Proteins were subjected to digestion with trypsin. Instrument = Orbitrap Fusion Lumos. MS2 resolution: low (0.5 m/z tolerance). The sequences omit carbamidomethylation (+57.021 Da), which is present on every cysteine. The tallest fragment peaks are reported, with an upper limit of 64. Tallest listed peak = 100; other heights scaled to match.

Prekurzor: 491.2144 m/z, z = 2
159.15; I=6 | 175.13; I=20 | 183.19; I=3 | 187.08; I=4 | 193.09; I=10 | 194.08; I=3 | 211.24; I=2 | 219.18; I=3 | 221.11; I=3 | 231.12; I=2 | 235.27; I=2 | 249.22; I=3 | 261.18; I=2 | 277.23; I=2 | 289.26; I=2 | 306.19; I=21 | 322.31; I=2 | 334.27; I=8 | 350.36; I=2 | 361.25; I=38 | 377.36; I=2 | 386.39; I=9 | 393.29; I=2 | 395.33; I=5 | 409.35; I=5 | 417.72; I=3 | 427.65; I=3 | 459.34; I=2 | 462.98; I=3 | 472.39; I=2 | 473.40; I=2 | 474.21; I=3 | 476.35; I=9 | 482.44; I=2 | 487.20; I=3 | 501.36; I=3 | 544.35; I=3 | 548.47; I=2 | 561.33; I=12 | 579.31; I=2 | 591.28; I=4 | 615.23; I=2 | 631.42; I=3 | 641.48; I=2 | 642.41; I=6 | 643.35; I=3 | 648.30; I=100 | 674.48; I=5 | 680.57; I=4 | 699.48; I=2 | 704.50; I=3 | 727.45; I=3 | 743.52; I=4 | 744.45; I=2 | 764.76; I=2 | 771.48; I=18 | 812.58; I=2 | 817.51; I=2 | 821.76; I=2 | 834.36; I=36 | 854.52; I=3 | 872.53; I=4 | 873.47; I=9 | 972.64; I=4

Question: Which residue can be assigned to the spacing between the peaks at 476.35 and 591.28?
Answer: The gap is 114.93, which matches aspartate (D), residue mass 115.03.

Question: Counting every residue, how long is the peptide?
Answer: 7 residues.

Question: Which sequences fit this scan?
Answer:
1) FWGDDWR (almost certain, 99%)

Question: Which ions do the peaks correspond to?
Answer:
W immonium: 159.15
y1: 175.13
a2: 306.19
b2: 334.27
y2: 361.25
y6++: 417.72
y3: 476.35
y4: 591.28
y5: 648.30
y6: 834.36

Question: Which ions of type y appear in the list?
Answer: y1, y2, y3, y4, y5 and y6.

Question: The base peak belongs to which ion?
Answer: The peak at m/z 648.30 is the ion y5, which here means the last 5 residues (GDDWR), charge 1+.

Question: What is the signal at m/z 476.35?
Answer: m/z: 476.35 | Ion: y3 | Description: the last 3 residues (DWR), charge 1+